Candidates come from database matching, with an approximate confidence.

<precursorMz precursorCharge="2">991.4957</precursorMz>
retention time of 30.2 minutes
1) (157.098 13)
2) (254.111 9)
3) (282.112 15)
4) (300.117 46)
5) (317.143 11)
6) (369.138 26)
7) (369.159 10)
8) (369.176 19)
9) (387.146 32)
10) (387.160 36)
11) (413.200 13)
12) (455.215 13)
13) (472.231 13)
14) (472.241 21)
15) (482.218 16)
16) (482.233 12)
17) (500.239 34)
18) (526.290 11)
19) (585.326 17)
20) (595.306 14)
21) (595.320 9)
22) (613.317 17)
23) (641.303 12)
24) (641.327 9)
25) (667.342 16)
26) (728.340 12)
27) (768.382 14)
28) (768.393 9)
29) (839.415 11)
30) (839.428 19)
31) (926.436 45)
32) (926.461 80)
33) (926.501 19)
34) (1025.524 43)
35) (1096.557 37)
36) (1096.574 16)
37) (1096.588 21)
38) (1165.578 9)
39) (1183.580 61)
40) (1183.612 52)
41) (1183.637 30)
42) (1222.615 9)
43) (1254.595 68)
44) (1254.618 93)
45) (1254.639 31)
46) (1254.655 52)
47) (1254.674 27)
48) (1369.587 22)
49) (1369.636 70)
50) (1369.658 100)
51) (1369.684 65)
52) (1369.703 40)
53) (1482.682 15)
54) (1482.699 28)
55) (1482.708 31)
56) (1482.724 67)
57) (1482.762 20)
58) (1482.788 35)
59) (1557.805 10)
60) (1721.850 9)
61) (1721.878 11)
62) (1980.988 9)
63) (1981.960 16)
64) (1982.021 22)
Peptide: SPSDLLDASAVSATSRYIE (high)
PTMs: none | Precursor error: +6.5 ppm | Explained intensity: 40% | Cleavages seen: 12 of 18 | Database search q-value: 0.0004 | Protein match: Syntaxin-10 (STX10, O60499)
Fragment matches:
1) (157.098 13) "a2"
2) (254.111 9) "b3-H2O"
3) (282.112 15) "unknown"
4) (300.117 46) "internal PSD"
5) (317.143 11) "unknown"
6) (369.138 26) "b4-H2O"
7) (369.159 10) "unknown"
8) (369.176 19) "unknown"
9) (387.146 32) "b4"
10) (387.160 36) "unknown"
11) (413.200 13) "unknown"
12) (455.215 13) "unknown"
13) (472.231 13) "unknown"
14) (472.241 21) "a5"
15) (482.218 16) "b5-H2O"
16) (482.233 12) "unknown"
17) (500.239 34) "b5"
18) (526.290 11) "internal PSDLL"
19) (585.326 17) "a6"
20) (595.306 14) "b6-H2O"
21) (595.320 9) "unknown"
22) (613.317 17) "b6"
23) (641.303 12) "unknown"
24) (641.327 9) "unknown"
25) (667.342 16) "y5"
26) (728.340 12) "b7"
27) (768.382 14) "unknown"
28) (768.393 9) "y6"
29) (839.415 11) "unknown"
30) (839.428 19) "y7"
31) (926.436 45) "unknown"
32) (926.461 80) "y8"
33) (926.501 19) "unknown"
34) (1025.524 43) "y9"
35) (1096.557 37) "y10"
36) (1096.574 16) "unknown"
37) (1096.588 21) "unknown"
38) (1165.578 9) "y11-H2O"
39) (1183.580 61) "y11"
40) (1183.612 52) "unknown"
41) (1183.637 30) "unknown"
42) (1222.615 9) "unknown"
43) (1254.595 68) "unknown"
44) (1254.618 93) "unknown"
45) (1254.639 31) "y12"
46) (1254.655 52) "unknown"
47) (1254.674 27) "unknown"
48) (1369.587 22) "unknown"
49) (1369.636 70) "unknown"
50) (1369.658 100) "y13"
51) (1369.684 65) "unknown"
52) (1369.703 40) "unknown"
53) (1482.682 15) "unknown"
54) (1482.699 28) "unknown"
55) (1482.708 31) "unknown"
56) (1482.724 67) "unknown"
57) (1482.762 20) "y14"
58) (1482.788 35) "unknown"
59) (1557.805 10) "unknown"
60) (1721.850 9) "b17"
61) (1721.878 11) "unknown"
62) (1980.988 9) "unknown"
63) (1981.960 16) "unknown"
64) (1982.021 22) "unknown"

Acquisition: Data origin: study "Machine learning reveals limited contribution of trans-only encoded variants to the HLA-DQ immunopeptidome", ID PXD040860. The sample material stems from Homo sapiens. Conditions of this sample: run type: fraction series; strain: IHW09090; material: HLA-homozygous B lymphoblastoid cells; medium: RPMI with 15% fetal bovine serum and sodium pyruvate; extract: HLA-DQ-bound peptides (SPVL3 antibody affinity eluate); fraction: RP-HPLC fraction 23. No protease was added before measurement. Instrument: TripleTOF 5600.